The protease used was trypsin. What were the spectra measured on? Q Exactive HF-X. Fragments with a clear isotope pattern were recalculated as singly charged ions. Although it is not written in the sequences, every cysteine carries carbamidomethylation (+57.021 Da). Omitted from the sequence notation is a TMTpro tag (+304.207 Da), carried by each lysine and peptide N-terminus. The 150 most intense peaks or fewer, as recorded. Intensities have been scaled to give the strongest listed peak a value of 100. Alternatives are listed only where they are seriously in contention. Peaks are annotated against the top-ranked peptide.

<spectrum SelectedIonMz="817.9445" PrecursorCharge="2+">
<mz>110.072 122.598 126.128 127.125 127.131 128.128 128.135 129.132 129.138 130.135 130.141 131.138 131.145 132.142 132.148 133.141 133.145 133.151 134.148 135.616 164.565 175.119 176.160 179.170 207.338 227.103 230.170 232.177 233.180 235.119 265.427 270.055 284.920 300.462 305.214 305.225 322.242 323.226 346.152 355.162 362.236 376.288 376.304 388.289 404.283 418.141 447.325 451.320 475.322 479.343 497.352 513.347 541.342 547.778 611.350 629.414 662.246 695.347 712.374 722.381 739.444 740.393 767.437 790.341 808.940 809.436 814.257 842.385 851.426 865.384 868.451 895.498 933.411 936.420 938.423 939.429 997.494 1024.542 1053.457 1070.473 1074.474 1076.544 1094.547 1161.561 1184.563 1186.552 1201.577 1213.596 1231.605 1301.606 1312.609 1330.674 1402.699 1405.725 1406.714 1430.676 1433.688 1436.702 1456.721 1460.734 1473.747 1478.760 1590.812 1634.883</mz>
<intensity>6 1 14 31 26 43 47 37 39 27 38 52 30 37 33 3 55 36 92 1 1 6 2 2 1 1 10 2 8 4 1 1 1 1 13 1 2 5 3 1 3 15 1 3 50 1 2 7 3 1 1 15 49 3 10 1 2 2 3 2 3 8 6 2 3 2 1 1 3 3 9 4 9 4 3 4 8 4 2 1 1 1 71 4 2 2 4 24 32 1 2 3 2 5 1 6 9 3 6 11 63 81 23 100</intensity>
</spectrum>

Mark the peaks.
451.320 y1; 611.350 y2; 740.393 y3; 868.451 y4; 997.494 y5; 1094.547 y6; 547.778 y6^2+; 1231.605 y7; 404.283 b1; 541.342 b2; 767.437 b4; 895.498 b5; 1024.542 b6; 1184.563 b7; 722.381 y3-H2O; 851.426 y4-NH3; 1076.544 y6-H2O; 1213.596 y7-H2O; 376.288 a1; 513.347 a2; 739.444 a4; 808.940 prec-H2O^2+; 1634.883 prec; 227.103 int. PE; 235.119 int. HP; 355.162 int. PEQ; 418.141 int. QEC; 110.072 Imm-H; 305.214 cleaved tag; 126.128 reporter; 127.125 reporter; 127.131 reporter; 128.128 reporter; 128.135 reporter; 129.132 reporter; 129.138 reporter; 130.135 reporter; 130.141 reporter; 131.138 reporter; 131.145 reporter; 132.142 reporter; 132.148 reporter; 133.141 reporter; 133.145 reporter; 133.151 reporter; 134.148 reporter; 809.436 prec-H2O^2+ M+1

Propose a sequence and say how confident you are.
* VHPEQECK, confident, 99%

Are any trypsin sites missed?
There are none.